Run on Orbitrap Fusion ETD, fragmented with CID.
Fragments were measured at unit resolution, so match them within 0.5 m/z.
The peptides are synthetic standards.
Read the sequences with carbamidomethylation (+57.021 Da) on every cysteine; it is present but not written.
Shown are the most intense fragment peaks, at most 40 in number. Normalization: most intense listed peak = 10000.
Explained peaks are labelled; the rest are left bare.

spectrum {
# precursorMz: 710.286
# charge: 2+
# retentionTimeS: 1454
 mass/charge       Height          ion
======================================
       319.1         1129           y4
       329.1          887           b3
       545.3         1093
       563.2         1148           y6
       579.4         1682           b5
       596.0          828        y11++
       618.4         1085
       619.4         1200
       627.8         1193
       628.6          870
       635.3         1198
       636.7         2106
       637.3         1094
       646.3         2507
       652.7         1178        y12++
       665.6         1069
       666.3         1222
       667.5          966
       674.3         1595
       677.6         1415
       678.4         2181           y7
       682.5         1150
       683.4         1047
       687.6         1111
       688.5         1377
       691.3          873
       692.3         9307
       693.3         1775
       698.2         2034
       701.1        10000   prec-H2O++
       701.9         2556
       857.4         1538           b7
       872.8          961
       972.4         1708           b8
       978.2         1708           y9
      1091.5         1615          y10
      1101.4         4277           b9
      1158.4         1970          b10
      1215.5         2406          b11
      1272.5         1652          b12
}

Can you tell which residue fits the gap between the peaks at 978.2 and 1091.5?
The gap equals 113.3 and corresponds to leucine or isoleucine (L/I), which has a residue mass of 113.1.

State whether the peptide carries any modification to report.
No, none.

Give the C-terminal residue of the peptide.
Glutamate, E.

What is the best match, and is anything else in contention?
1. DNVIHYDDEGGGE (confidence 99%)

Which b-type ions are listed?
b3, b5, b7, b8, b9, b10, b11 and b12.

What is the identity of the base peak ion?
The ion prec-H2O++ gives the peak at m/z 701.1; it corresponds to the whole peptide after loss of water.

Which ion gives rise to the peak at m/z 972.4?
m/z 972.4 is identified as b8, representing the first 8 residues (DNVIHYDD), charge 1+.